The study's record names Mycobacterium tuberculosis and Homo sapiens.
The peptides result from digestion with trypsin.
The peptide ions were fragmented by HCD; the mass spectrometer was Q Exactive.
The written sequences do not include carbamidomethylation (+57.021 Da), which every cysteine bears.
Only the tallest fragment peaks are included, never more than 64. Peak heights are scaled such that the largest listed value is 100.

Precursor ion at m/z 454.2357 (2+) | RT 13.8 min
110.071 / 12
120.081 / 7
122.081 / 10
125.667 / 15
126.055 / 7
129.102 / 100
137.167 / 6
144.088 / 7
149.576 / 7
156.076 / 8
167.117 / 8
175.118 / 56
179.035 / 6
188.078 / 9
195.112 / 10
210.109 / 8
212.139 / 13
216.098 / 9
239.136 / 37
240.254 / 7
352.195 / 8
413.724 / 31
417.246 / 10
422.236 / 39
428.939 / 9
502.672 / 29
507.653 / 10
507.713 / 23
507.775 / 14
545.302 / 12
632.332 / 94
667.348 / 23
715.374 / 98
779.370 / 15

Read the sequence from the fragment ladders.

A precursor at m/z 454.2357 with charge 2+ means a neutral mass of 906.457 Da.

y series, read from the C-terminus, beginning at water plus a proton (19.018):
y1 175.118: +156.100 = R
y3 417.246: +242.128 = possibly E + L/I, or K + N
y4 545.302: +128.056 = Q
y5 632.332: +87.030 = S
y6 779.370: +147.038 = M(+15.99)
Interval from the last y ion to the full peptide (MH+): 128.09 = K

Result: KM(ox)SQ[242.128 Da]R, incomplete where a mass is shown.

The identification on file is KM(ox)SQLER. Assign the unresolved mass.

The gap of 242.128 is LE, calculated 242.127.
Total: 906.459 Da calculated, 906.457 Da from the precursor.

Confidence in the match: high
Peak annotations: y(1) (175.12), y(3) (417.25), y(4) (545.30), y(5) (632.33), y(6) (779.37), y(6)-CH4SO (715.37), b(2)-CH4SO (212.14), prec-CH4SO 2+ (422.24)